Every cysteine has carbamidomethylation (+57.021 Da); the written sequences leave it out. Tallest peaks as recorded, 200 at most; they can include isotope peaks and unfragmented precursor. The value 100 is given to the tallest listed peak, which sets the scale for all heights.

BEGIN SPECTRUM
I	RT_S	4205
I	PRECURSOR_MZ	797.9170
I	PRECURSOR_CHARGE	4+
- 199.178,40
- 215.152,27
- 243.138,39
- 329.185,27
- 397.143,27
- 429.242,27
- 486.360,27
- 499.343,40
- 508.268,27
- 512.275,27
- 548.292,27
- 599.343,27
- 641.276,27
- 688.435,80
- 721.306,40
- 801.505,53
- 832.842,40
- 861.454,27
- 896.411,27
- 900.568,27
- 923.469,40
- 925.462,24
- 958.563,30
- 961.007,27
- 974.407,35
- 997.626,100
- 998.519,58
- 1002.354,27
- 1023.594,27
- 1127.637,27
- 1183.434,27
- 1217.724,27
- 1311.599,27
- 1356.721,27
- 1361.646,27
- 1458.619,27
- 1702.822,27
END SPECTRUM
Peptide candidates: {"EILSQYDSTIQEHFVEGSQPVLSDLLLK": "low"}
Fragment ions: 243.138 b2, 486.360 y4, 688.435 y6, 801.505 y7, 900.568 y8, 997.626 y9

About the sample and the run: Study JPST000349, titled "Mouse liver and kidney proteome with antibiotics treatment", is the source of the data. The biological source of the sample is Mus musculus. The peptides come from proteins digested with trypsin. The instrument in this experiment was TripleTOF 5600.